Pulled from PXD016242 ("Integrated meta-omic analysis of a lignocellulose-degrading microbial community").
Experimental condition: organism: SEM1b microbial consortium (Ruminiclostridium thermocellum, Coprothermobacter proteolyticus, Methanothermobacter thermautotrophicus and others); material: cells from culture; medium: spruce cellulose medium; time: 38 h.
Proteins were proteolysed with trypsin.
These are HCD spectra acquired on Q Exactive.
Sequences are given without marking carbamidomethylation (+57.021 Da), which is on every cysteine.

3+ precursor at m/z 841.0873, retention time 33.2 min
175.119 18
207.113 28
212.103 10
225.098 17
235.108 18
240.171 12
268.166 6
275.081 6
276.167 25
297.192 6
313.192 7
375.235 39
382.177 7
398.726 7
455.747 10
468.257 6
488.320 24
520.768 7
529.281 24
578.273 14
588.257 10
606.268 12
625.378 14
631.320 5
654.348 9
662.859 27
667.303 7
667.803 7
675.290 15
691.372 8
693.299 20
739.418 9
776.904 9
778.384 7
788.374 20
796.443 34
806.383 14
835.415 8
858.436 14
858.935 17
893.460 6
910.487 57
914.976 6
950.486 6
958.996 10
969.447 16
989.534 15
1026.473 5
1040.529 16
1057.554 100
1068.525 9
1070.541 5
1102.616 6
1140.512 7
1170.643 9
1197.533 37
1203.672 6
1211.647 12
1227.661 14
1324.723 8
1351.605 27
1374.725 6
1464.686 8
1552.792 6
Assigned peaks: 175.119 = y1 +R, 276.167 = y2 +T, 375.235 = y3 +V, 488.320 = y4 +I, 625.378 = y5 +H, 313.192 = y5^2, 739.418 = y6 +N, 796.443 = y7 +G, 398.726 = y7^2, 910.487 = y8 +N, 455.747 = y8^2, 1057.554 = y9 +F, 529.281 = y9^2, 1170.643 = y10 +I, 1227.661 = y11 +G, 1324.723 = y12 +P, 662.859 = y12^2, 691.372 = y13^2 +G, 1552.792 = y16 +GGG, 776.904 = y16^2, 858.436 = y17^2 +Y, 914.976 = y18^2 +I, 1070.541 = y21^2 +SHS, 235.108 = b2 +SF, 382.177 = b3 +F, 606.268 = b5 +SH, 693.299 = b6 +S, 806.383 = b7 +I, 969.447 = b8 +Y, 1026.473 = b9 +G, 1140.512 = b11 +GG, 1197.533 = b12 +G, 1351.605 = b14 +PG, 1464.686 = b15 +I, 893.460 = y8-NH3, 1040.529 = y9-NH3, 520.768 = y9-NH3^2, 654.348 = y12-NH3^2, 588.257 = b5-H2O, 675.290 = b6-H2O, 788.374 = b7-H2O, 667.303 = b14-H2O^2, 207.113 = a2, 578.273 = a5, 778.384 = a7, 835.415 = p-NH3^3, 212.103 = internal GGP, 225.098 = internal SH, 268.166 = internal PGI, 667.803 = b14-H2O^2+i, 858.935 = y17^2+i
Suggested sequence: SFFSHSIYGGGGPGIFNGNHIVTR
Match confidence: 99%
Modifications: none
Molecular formula: C115H165N33O32
Monoisotopic mass: 2520.2298 Da
Intensity explained: 89%
Backbone bonds with an ion: 20 of 23
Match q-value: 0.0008
Protein's organism: Methanothermobacter thermautotrophicus
Neutral mass: 2520.240 Da
Cleavage: one end was not made by the enzyme
Order not fixed by the main ion series: S1-F2, S4-H5